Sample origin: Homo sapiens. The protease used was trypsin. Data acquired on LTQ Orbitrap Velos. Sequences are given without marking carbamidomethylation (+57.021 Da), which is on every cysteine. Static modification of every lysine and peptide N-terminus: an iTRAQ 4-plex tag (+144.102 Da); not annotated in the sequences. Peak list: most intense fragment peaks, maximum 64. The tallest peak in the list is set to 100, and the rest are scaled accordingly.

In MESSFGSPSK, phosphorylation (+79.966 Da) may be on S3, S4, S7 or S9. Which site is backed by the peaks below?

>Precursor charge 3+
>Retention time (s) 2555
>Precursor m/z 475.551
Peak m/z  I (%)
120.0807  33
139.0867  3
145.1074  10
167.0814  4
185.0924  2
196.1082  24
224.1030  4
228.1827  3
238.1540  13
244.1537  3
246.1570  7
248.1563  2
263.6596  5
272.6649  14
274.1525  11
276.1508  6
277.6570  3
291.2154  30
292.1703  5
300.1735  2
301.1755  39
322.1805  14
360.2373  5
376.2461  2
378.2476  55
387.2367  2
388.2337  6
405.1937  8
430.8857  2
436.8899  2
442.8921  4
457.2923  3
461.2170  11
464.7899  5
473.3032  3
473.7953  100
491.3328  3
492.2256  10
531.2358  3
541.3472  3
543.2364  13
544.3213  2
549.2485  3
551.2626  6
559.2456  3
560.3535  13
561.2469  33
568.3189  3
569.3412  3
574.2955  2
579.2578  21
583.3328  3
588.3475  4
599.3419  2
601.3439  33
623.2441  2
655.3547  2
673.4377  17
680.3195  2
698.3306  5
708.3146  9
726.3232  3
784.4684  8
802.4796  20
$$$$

MESSFGS(ph)PSK, with S7 as the site. Compatible with y3++ at 238.1540 and y2 at 378.2476: S7. Not compatible: S9. Checked against b4 at 579.2578 and b5 at 726.3232: S7 fits, no fit for S4. S7, not S3, is consistent with b3 at 492.2256, b4 at 579.2578 and b5 at 726.3232.

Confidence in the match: 0.99
Peak assignments:
y1 +K: 291.2154
y2 +S: 378.2476
y3++ +P: 238.1540
b1 +M: 276.1508
b2 +E: 405.1937
b3 +S: 492.2256
b4 +S: 579.2578
b5 +F: 726.3232
y2-H2O: 360.2373
y3-H2O: 457.2923
y4-H3PO4: 544.3213
y4-H3PO4++: 272.6649
y5-H3PO4: 601.3439
y5-H3PO4++: 301.1755
b4-H2O: 561.2469
b5-H2O: 708.3146
a1: 248.1563
a4: 551.2626
a5: 698.3306
precursor-H3PO4+++: 442.8921
internal PS-H2O: 167.0814
internal PS: 185.0924
imm. F: 120.0807